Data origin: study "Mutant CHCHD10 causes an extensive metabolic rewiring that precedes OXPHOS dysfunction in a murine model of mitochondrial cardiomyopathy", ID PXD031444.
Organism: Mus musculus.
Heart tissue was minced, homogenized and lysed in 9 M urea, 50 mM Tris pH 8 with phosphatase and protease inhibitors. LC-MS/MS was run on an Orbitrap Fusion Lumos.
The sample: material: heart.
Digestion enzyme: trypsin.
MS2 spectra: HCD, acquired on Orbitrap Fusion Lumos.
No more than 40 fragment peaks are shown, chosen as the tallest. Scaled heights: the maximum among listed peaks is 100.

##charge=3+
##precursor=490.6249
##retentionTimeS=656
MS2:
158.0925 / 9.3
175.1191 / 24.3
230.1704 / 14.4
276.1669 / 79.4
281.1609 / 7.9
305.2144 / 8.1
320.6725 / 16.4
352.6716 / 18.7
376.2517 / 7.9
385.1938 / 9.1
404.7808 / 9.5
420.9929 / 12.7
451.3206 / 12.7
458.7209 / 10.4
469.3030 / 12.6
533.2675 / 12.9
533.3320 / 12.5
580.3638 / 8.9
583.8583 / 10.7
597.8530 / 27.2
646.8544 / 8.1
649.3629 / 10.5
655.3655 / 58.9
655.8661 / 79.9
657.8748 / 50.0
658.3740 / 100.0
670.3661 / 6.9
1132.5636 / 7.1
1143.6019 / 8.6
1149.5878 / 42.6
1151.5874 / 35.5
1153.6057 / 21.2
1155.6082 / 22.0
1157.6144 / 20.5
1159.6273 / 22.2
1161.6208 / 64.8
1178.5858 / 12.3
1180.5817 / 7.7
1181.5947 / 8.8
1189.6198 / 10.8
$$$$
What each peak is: y1-NH3 = 158.0925, y1 = 175.1191, y2 = 276.1669, cleaved tag = 305.2144, b1 = 376.2517, b2++ = 404.7808, b3++ = 469.3030, y4 = 533.2675, b4++ = 533.3320, b5++ = 597.8530
Proposed peptides: {"[TMTpro]-AK[TMTpro]EQETR": 0.99}
PTMs: a TMTpro tag on the N-terminus and a TMTpro tag on K2
Elemental formula: C50[13C]14H110N14[15N]4O20
Calculated monoisotopic mass: 1468.8495 Da
Bond coverage: 6 of 6
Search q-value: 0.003
Source protein: Titin (Ttn, A2ASS6)
Location: 531-537
Organism: Mus musculus